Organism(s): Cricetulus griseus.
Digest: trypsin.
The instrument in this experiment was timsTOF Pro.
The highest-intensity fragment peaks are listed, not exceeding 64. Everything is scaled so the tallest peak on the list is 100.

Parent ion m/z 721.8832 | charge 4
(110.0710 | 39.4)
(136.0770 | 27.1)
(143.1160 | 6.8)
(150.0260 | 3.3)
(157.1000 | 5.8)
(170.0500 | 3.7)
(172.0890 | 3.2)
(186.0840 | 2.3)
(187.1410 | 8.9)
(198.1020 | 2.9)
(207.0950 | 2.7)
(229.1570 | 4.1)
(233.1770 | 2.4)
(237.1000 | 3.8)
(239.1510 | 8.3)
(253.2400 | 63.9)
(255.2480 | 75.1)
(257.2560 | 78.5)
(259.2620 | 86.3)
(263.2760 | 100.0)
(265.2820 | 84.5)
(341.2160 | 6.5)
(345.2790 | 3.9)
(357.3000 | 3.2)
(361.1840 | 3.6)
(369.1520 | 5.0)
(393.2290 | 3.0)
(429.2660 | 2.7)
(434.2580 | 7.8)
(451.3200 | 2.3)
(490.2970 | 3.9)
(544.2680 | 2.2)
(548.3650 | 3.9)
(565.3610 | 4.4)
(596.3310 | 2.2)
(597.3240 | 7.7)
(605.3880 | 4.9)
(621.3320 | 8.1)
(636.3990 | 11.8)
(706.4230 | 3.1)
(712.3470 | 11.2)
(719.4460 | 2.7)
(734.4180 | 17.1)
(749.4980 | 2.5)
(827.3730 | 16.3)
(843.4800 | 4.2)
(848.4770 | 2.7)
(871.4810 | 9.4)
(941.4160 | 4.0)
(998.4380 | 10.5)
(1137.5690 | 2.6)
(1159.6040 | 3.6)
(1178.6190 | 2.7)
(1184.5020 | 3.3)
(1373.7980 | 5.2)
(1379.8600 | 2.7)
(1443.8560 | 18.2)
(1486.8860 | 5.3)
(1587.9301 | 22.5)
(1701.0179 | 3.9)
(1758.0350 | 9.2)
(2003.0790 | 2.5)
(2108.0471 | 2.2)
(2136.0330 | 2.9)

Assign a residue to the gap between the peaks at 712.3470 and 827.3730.
With a residue mass of 115.0269, aspartate (D) matches the gap of 115.0260.

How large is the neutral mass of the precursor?
The neutral mass is 2883.504 Da, from (m/z − 1.00728) × 4.

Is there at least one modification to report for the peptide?
Yes. Modification entry: a TMTpro tag on the N-terminus and a TMTpro tag on K20.

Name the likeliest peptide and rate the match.
[TMTpro]-EYDDNGEGITLFRPSHLANK[TMTpro] 0.99

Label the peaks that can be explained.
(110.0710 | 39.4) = immonium H
(136.0770 | 27.1) = immonium Y
(143.1160 | 6.8) = ?
(150.0260 | 3.3) = ?
(157.1000 | 5.8) = ?
(170.0500 | 3.7) = ?
(172.0890 | 3.2) = ?
(186.0840 | 2.3) = ?
(187.1410 | 8.9) = ?
(198.1020 | 2.9) = ?
(207.0950 | 2.7) = ?
(229.1570 | 4.1) = ?
(233.1770 | 2.4) = ?
(237.1000 | 3.8) = ?
(239.1510 | 8.3) = ?
(253.2400 | 63.9) = ?
(255.2480 | 75.1) = ?
(257.2560 | 78.5) = ?
(259.2620 | 86.3) = ?
(263.2760 | 100.0) = ?
(265.2820 | 84.5) = ?
(341.2160 | 6.5) = ?
(345.2790 | 3.9) = ?
(357.3000 | 3.2) = ?
(361.1840 | 3.6) = ?
(369.1520 | 5.0) = ?
(393.2290 | 3.0) = ?
(429.2660 | 2.7) = ?
(434.2580 | 7.8) = b1
(451.3200 | 2.3) = y1
(490.2970 | 3.9) = ?
(544.2680 | 2.2) = ?
(548.3650 | 3.9) = ?
(565.3610 | 4.4) = y2
(596.3310 | 2.2) = ?
(597.3240 | 7.7) = b2
(605.3880 | 4.9) = ?
(621.3320 | 8.1) = ?
(636.3990 | 11.8) = y3
(706.4230 | 3.1) = ?
(712.3470 | 11.2) = b3
(719.4460 | 2.7) = ?
(734.4180 | 17.1) = ?
(749.4980 | 2.5) = ?
(827.3730 | 16.3) = b4
(843.4800 | 4.2) = ?
(848.4770 | 2.7) = ?
(871.4810 | 9.4) = ?
(941.4160 | 4.0) = b5
(998.4380 | 10.5) = b6
(1137.5690 | 2.6) = ?
(1159.6040 | 3.6) = ?
(1178.6190 | 2.7) = ?
(1184.5020 | 3.3) = b8
(1373.7980 | 5.2) = y9
(1379.8600 | 2.7) = ?
(1443.8560 | 18.2) = ?
(1486.8860 | 5.3) = y10
(1587.9301 | 22.5) = y11
(1701.0179 | 3.9) = y12
(1758.0350 | 9.2) = y13
(2003.0790 | 2.5) = ?
(2108.0471 | 2.2) = a16
(2136.0330 | 2.9) = b16
Apparently also in the isolation window: [TMTpro]-GQMLHIPTMENGPK[TMTpro] (3+, m/z 721.06): b2 490.2970, b3 621.3320, b4 734.4180, y5 848.4770, b5 871.4810